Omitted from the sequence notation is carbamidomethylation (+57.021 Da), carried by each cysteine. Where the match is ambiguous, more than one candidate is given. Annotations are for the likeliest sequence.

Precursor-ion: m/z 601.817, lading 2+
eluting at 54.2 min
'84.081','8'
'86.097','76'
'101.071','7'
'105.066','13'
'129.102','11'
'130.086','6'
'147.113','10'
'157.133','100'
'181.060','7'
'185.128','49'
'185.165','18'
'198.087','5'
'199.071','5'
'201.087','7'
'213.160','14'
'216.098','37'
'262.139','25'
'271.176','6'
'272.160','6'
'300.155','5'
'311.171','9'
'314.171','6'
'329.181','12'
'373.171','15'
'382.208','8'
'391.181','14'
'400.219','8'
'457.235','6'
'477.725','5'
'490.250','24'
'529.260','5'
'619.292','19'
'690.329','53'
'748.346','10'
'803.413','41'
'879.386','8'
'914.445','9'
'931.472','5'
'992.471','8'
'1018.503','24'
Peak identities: immonium K-NH3 (84.081) | immonium L/I (86.097) | immonium Q (101.071) | y1-H2O (129.102) | y1-NH3 (130.086) | y1 (147.113) | a2 (157.133) | b2 (185.128) | SQ-H2O internal (198.087) | AE internal (201.087) | SQ internal (216.098) | y2 (262.139) | b3 (272.160) | AEV internal (300.155) | LSQ-H2O internal (311.171) | LAE internal (314.171) | LSQ internal (329.181) | y3-H2O (373.171) | b4-H2O (382.208) | y3 (391.181) | b4 (400.219) | y8-H2O²⁺ (457.235) | y4 (490.250) | y5 (619.292) | y6 (690.329) | y7 (803.413) | y8-NH3 (914.445) | y8 (931.472) | y9 (1018.503)
Possible identities:
  ALSQLAEVEDK, probability 0.99
Explained intensity: 86%
Backbone bonds with an ion: 9 of 10
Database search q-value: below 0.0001
Precursor neutral mass: 1201.619 Da
Order not fixed by the main ion series: A1-L2

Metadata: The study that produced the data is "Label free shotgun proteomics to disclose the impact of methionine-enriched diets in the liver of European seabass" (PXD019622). Source species: Dicentrarchus labrax. The sample: material: liver; time: 85 days of feeding. The peptides come from proteins digested with trypsin. Mass spectrometer: Q Exactive.